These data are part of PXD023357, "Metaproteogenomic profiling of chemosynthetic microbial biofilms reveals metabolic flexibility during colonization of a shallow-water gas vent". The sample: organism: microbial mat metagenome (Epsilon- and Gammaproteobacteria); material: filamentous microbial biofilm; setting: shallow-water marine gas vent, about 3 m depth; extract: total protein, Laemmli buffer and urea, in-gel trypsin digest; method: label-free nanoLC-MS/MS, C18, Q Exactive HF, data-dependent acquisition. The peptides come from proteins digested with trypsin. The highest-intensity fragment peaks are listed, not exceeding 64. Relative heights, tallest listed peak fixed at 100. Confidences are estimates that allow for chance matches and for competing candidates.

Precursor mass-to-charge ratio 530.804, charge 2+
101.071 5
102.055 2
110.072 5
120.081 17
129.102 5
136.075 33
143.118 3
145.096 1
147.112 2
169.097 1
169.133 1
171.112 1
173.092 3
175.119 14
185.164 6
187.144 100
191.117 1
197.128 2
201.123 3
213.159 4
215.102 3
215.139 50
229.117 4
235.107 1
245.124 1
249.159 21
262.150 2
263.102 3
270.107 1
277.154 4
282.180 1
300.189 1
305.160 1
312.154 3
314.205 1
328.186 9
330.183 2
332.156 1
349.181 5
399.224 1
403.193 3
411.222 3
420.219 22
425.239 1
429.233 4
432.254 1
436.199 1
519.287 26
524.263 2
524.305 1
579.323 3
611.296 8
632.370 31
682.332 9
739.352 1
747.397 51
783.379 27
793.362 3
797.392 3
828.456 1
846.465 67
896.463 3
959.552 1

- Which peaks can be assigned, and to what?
  175.12 y1 | 262.15 y2 | 349.18 y3 | 420.22 y4 | 519.29 y5 | 632.37 y6 | 747.40 y7 | 846.47 y8 | 959.55 y9 | 215.14 b2 | 314.21 b3 | 429.23 b4 | 245.12 y2-NH3 | 332.16 y3-NH3 | 403.19 y4-NH3 | 828.46 y8-H2O | 197.13 b2-H2O | 411.22 b4-H2O | 524.31 b5-H2O | 187.14 a2 | 143.12 VA-CO internal | 171.11 VA internal | 185.16 LV-CO internal | 201.12 DL-CO internal | 213.16 LV internal | 215.10 VD internal | 229.12 DL internal | 328.19 LVD internal | 399.22 DLVA internal

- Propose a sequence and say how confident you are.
  #1 TLVDLVASSR [99%]